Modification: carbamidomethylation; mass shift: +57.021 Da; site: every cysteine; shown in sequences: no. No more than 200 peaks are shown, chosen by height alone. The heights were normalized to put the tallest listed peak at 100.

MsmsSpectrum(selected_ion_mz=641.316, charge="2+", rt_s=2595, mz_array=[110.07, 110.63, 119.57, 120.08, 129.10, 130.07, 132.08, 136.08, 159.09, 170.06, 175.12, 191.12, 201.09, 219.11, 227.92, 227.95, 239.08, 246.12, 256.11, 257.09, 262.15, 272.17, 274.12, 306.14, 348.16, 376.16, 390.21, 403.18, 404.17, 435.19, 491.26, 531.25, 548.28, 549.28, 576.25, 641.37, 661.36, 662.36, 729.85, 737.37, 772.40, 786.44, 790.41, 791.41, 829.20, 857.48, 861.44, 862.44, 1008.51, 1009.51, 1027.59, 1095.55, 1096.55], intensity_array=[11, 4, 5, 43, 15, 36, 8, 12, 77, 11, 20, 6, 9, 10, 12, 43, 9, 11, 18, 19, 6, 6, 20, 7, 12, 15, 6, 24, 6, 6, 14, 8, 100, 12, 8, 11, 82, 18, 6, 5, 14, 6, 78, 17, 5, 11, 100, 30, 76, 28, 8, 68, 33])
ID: WSFAELGTQSR, probability 99%
Modifications: none
Elemental formula: C57H84N16O18
Intensity explained: 78%
Bonds covered: 10 of 10
Protein match: medium-chain acyl-CoA ligase (Acsm5, A0AAX6R010)
Location: 90-100
Ions assigned: F immonium = 120.08; W immonium = 159.09; y1 = 175.12; internal FA-CO = 191.12; internal AE = 201.09; internal FA = 219.11; a2 = 246.12; b2-H2O = 256.11; y2 = 262.15; b2 = 274.12; internal SFA = 306.14; internal FAE = 348.16; y3 = 390.21; b3-H2O = 403.18; internal SFAE = 435.19; y4 = 491.26; y5-NH3 = 531.25; y5 = 548.28; y5 isotope = 549.28; y6 = 661.36; y6 isotope = 662.36; y7-H2O = 772.40; y7 = 790.41; y7 isotope = 791.41; y8 = 861.44; y8 isotope = 862.44; y9 = 1008.51; y9 isotope = 1009.51; y10 = 1095.55; y10 isotope = 1096.55

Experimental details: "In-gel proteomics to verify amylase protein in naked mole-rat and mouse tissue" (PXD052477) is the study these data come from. Species in the dataset: Mus musculus and Heterocephalus glaber. Sample conditions: extract: in-gel tryptic digest. Cleavage enzyme: trypsin. Data were collected with HCD fragmentation on Orbitrap Exploris 480.